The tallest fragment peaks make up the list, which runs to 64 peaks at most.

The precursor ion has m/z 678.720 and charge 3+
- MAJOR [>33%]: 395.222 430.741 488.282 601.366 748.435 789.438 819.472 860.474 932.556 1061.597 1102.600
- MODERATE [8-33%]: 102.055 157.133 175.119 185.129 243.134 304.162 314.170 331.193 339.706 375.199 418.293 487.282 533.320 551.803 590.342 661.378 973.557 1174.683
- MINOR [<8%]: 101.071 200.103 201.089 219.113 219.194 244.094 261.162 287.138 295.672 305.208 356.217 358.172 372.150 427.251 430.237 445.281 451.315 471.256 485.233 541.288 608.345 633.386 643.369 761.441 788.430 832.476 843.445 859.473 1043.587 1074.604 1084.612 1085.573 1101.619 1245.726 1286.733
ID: (itraq8)-LN(deam)GAQALELAFLIAER - 99%
Theoretical neutral mass: 2033.1464 Da; Share of listed intensity explained: 79%; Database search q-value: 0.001; Protein: Phospho-2-dehydro-3-deoxyheptonate aldolase (AroA, B7FRJ9); Protein's organism: Phaeodactylum tricornutum; Precursor neutral mass: 2033.138 Da
Peak annotations:
- 101.071: imm Q
- 102.055: imm E
- 157.133: int(AL-CO)
- 175.119: y1
- 185.129: int(AL)
- 200.103: int(AQ)
- 219.113: int(AF)
- 243.134: int(LE)
- 244.094: int(N(deam)GA)
- 287.138: y2-NH3
- 304.162: y2
- 314.170: int(ALE)
- 356.217: int(LEL)
- 358.172: y3-NH3
- 372.150: int(N(deam)GAQ)
- 375.199: y3
- 418.293: b1
- 427.251: int(ALEL)
- 445.281: int(LAFL)
- 471.256: y4-NH3
- 488.282: y4
- 533.320: b2
- 590.342: b3
- 601.366: y5
- 633.386: a4
- 643.369: b4-H2O
- 661.378: b4
- 748.435: y6
- 761.441: a5
- 789.438: b5
- 819.472: y7
- 832.476: a6
- 843.445: b6-NH3
- 860.474: b6
- 932.556: y8
- 973.557: b7
- 1043.587: y9-H2O
- 1061.597: y9
- 1074.604: a8
- 1085.573: b8-NH3
- 1102.600: b8
- 1174.683: y10
- 1245.726: y11
- 1286.733: b10

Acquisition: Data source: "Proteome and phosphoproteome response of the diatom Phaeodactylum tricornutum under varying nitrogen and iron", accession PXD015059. Sample source (organism): Phaeodactylum tricornutum. The sample: material: cells. The peptides result from digestion with trypsin. These spectra were measured on LTQ Orbitrap Velos.